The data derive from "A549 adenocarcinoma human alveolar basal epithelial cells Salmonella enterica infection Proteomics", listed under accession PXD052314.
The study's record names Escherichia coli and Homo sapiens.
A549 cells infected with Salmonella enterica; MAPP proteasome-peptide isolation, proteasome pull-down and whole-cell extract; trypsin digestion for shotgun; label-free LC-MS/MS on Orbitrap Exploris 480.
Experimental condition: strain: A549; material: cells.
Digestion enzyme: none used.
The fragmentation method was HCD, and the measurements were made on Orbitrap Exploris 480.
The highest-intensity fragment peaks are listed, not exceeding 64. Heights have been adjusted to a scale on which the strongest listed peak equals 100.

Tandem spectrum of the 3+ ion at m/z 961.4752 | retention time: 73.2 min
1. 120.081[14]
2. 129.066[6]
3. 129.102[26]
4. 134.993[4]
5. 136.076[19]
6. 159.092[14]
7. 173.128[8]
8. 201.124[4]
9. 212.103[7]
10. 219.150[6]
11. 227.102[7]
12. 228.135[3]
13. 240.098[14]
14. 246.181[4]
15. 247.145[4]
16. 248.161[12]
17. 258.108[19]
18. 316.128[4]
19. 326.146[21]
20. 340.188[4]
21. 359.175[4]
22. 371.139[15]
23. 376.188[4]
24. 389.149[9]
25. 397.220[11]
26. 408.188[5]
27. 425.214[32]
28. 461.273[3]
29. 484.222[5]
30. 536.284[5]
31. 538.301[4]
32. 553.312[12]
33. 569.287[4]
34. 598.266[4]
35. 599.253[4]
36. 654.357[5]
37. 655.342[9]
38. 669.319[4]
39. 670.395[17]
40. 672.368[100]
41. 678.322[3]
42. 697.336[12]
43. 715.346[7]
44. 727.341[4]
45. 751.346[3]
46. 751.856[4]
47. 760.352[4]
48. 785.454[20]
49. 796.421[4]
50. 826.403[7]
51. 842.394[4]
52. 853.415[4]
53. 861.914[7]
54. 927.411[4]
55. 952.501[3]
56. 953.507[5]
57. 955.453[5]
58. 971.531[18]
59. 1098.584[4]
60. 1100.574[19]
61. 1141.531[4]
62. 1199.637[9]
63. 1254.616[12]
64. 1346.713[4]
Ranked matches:
1. EQMLNVQNKNSSYFVEWIPNNVKT, 0.90
PTMs: none; Calculated mass: 2881.4069 Da; Precursor mass error: -1.1 ppm; Backbone bonds with an ion: 11 of 23; Observed mass: 2881.404 Da
Explained peaks: 672.368 [y6+]; 425.214 [int PNNV]; 326.146 [int PNN]; 785.454 [y7+]; 136.076 [imm Y]; 1100.574 [y9+]; 258.108 [b2+]; 971.531 [y8+]; 371.139 [b3-H2O+]; 159.092 [imm W]; 120.081 [imm F]; 240.098 [b2-H2O+]; 697.336 [b6-H2O+]; 553.312 [int PNNVK]; 248.161 [y2+]; 1199.637 [y10+]; 389.149 [b3+]; 655.342 [y6-NH3+]; 212.103 [int PN]; 715.346 [b6+]; 219.150 [int FV-CO]; 484.222 [b4-H2O+]; 654.357 [y6-H2O+]; 760.352 [b13-NH3++]; 247.145 [int FV]; 1346.713 [y11+]; 842.394 [b14++]; 598.266 [b5-H2O+]; 376.188 [int FVE]; 359.175 [int MLN]; 599.253 [b5-NH3+]; 316.128 [int EW]; 678.322 [b12-H2O++]; 461.273 [y4+]; 228.135 [int LN]